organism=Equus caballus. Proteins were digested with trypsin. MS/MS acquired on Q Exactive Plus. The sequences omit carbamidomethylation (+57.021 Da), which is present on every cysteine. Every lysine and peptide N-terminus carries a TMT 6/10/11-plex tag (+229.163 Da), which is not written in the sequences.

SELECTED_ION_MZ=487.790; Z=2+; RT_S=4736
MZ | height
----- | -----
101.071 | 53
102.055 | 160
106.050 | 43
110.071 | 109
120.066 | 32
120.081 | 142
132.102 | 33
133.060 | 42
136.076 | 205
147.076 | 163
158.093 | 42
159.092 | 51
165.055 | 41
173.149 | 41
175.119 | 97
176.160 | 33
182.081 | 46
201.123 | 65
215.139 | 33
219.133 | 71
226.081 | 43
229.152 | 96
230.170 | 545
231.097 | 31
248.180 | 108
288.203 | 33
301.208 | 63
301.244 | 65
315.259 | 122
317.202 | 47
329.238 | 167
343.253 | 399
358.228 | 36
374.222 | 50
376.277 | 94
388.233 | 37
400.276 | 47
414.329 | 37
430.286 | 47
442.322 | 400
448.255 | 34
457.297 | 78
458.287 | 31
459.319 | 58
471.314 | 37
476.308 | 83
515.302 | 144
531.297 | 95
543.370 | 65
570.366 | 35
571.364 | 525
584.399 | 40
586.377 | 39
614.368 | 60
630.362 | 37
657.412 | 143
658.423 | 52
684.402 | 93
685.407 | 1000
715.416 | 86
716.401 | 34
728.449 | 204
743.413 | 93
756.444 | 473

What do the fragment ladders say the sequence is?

The precursor at m/z 487.790, charge 2+, has a neutral mass of 973.565 Da.

The b ions, taken from the N-terminus, build up from a proton (1.007):
b1 343.253: +342.246 = L/I with the terminal +229.16
b2 442.322: +99.069 = V
b3 571.364: +129.042 = E
b4 685.407: +114.043 = N
b5 756.444: +71.037 = A
Last b ion to MH+ minus water: 200.12 = a mass that would fit L/I + S, or T + V

These singly charged ions give only part of the sequence: LVENA<200.12>. Any L could be I.

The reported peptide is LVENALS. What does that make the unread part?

200.12 = LS (calculated 200.116)
Its calculated mass is 973.565 Da, and the precursor gives 973.565.

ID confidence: 98%
Explained peaks:
- Imm-E, 102.055
- y1+, 106.050
- y2-H2O+, 201.123
- y2+, 219.133
- intact tag, 230.170
- a1+, 315.259
- b1+, 343.253
- a2+, 414.329
- b2+, 442.322
- a3+, 543.370
- b3+, 571.364
- a4+, 657.412
- b4+, 685.407
- a5+, 728.449
- b5+, 756.444